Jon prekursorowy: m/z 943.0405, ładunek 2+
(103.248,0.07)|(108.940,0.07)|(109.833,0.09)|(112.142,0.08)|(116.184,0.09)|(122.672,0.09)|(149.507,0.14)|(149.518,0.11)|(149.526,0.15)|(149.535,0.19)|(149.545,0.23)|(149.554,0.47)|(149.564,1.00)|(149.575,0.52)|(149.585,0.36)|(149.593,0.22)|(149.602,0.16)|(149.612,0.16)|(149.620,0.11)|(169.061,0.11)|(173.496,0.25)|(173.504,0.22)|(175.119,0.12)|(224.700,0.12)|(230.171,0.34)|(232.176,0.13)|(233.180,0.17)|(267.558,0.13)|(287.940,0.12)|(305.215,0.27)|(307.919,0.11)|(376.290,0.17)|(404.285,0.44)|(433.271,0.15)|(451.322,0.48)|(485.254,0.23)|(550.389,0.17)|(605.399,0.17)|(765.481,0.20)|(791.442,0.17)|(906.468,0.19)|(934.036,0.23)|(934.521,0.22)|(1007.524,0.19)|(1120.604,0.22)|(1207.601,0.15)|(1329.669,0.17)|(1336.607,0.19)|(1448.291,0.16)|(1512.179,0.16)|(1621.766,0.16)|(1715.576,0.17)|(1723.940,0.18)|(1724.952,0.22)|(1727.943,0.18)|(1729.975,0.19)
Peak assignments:
ion	m/z
whole tag	305.215
a(1)	376.290
b(1)	404.285
y(1)	451.322
y(2)	550.389
y(4)	765.481
b(4)	791.442
b(5)	906.468
prec-H2O++	934.036
prec-NH3++	934.521
b(6)	1007.524
b(7)	1120.604
Sequence: [TMTpro]-VLNC[Carbamidomethyl]DTISQVK[TMTpro]
Probability correct: 99%
Chemical formula: C69[13C]14H143N17[15N]4O25S
Precursor mass error: +1.5 ppm
Intensity explained: 26%
Bond coverage: 7 of 10
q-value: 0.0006
Protein: Plexin-B2 (Plxnb2, B2RXS4)

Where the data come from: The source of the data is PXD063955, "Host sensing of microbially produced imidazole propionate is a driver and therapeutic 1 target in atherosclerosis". Derived from Mus musculus. The protease here was trypsin. Precursors were fragmented using HCD; instrument: Orbitrap Fusion.